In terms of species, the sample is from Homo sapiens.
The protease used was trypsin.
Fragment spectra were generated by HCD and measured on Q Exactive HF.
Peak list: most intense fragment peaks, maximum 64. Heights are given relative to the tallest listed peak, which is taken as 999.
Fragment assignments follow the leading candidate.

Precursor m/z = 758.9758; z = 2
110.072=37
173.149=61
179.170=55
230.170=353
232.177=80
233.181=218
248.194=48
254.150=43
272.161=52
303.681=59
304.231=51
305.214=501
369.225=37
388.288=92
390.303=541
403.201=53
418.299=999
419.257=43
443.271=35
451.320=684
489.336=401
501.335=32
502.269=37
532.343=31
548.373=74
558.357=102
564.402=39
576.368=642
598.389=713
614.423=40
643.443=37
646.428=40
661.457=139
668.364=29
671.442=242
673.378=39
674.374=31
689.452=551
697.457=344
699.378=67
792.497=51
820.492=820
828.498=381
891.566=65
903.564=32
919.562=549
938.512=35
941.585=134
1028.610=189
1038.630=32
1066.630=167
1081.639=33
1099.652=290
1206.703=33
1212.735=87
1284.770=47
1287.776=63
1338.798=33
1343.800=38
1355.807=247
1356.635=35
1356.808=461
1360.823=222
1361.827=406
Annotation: 451.320 = y1 +K(tmtpro) | 598.389 = y2 +F | 697.457 = y3 +V | 828.498 = y4 +M | 941.585 = y5 +I | 1028.610 = y6 +S | 1099.652 = y7 +A | 418.299 = b1 +(tmtpro)-I | 489.336 = b2 +A | 576.368 = b3 +S | 689.452 = b4 +I | 820.492 = b5 +M | 919.562 = b6 +V | 1066.630 = b7 +F | 1081.639 = y7-18 | 558.357 = b3-18 | 671.442 = b4-18 | 390.303 = a1 | 548.373 = a3 | 661.457 = a4 | 792.497 = a5 | 891.566 = a6 | 1038.630 = a7 | 254.150 = ASI-18 internal | 272.161 = ASI internal | 403.201 = ASIM internal | 305.214 = whole tag
Sequence: (tmtpro)-IASIMVFK(tmtpro)
Confidence: confident
Modified residues: a TMTpro tag on the N-terminus and a TMTpro tag on K8
Calculated monoisotopic mass: 1515.9344 Da
Precursor mass error: +1.7 ppm
Cleavages seen: 7 of 7
Observed mass: 1515.937 Da
Peptide ends: one end was not made by the enzyme
Order taken from the database: none